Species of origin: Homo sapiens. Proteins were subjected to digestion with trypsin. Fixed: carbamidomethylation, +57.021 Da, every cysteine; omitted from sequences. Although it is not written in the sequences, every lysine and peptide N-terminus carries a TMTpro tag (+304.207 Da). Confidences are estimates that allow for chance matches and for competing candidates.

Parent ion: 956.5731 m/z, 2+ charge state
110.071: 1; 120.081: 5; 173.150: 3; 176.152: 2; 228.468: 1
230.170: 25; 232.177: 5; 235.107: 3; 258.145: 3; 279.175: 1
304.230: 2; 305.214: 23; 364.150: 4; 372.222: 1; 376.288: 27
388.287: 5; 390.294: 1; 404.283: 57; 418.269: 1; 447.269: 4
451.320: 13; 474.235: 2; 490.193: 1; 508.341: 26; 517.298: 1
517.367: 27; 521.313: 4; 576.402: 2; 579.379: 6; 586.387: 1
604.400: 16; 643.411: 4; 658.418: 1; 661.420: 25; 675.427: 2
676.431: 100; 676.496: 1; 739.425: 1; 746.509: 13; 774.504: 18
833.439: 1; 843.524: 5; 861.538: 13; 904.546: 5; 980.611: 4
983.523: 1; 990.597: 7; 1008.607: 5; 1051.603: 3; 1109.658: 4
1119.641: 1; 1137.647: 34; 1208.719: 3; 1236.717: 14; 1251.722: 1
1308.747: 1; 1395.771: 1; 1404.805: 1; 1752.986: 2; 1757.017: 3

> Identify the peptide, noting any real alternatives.
VLSGISFEVPAGK (99%)

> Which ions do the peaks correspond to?
  120.081 immonium F
  235.107 internal-SF
  258.145 internal-LSG
  305.214 intact tag
  364.150 internal-SFE
  376.288 a1
  404.283 b1
  451.320 y1
  508.341 y2
  517.298 y7-H2O 2+
  517.367 b2
  576.402 a3
  579.379 y3
  586.387 b3-H2O
  604.400 b3
  643.411 b4-H2O
  658.418 y4-H2O
  661.420 b4
  676.431 y4
  746.509 a5
  774.504 b5
  843.524 b6-H2O
  861.538 b6
  904.546 y6
  980.611 a7
  990.597 b7-H2O
  1008.607 b7
  1051.603 y7
  1109.658 a8
  1119.641 b8-H2O
  1137.647 b8
  1208.719 a9
  1236.717 b9
  1251.722 y9
  1308.747 y10
  1395.771 y11
  1404.805 b11

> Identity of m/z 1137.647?
Identity of m/z 1137.647: b8 - the first 8 residues (VLSGISFE), charge 1+.

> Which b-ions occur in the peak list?
b1, b2, b3, b4, b5, b6, b7, b8, b9 and b11.